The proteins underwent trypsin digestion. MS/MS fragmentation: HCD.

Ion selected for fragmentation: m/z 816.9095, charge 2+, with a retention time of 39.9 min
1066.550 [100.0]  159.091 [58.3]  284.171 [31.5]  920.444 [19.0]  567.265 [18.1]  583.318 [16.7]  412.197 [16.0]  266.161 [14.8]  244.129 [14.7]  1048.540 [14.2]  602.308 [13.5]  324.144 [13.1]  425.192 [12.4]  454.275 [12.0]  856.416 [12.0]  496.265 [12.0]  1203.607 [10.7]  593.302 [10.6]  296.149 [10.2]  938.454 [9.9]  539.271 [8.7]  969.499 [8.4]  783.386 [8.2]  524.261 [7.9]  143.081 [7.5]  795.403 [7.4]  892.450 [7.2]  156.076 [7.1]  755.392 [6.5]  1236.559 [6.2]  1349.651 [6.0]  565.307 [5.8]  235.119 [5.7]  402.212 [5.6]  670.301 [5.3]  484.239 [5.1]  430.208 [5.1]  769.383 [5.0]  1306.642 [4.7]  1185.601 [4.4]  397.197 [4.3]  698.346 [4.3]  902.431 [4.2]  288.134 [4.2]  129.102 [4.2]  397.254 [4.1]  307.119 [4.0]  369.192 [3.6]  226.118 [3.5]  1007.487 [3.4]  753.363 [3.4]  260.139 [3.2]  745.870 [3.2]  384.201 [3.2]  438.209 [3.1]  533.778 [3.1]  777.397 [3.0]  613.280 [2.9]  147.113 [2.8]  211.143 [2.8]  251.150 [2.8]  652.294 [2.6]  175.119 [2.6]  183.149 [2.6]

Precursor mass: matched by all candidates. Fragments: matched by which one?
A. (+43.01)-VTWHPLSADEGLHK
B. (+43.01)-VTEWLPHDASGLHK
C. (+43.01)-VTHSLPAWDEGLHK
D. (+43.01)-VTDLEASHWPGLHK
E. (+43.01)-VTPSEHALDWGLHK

Pick A, (+43.01)-VTWHPLSADEGLHK. The b and y ion matches total 21 for A, 10 for B, 11 for C, 9 for D and 10 for E.

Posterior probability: 0.99
Assigned peaks:
* 129.102 = y1-H2O
* 143.081 = b1
* 147.113 = y1
* 159.091 = Imm-W
* 183.149 = int PL-CO
* 211.143 = int PL
* 226.118 = b2-H2O
* 235.119 = int HP
* 244.129 = b2
* 251.150 = int LH
* 260.139 = int TW-CO
* 266.161 = y2-H2O
* 284.171 = y2
* 288.134 = int TW
* 296.149 = int WH-CO
* 324.144 = int WH
* 397.254 = y3
* 402.212 = a3
* 412.197 = b3-H2O
* 425.192 = int TWH
* 430.208 = b3
* 454.275 = y4
* 484.239 = int PLSAD
* 533.778 = y10++
* 539.271 = a4
* 565.307 = y5-H2O
* 567.265 = b4
* 583.318 = y5
* 593.302 = y11-H2O++
* 602.308 = y11++
* 613.280 = int PLSADE
* 698.346 = y6
* 745.870 = y13++
* 769.383 = y7
* 777.397 = b6
* 856.416 = y8
* 969.499 = y9
* 1048.540 = y10-H2O
* 1066.550 = y10
* 1185.601 = y11-H2O
* 1203.607 = y11
* 1236.559 = b11
* 1349.651 = b12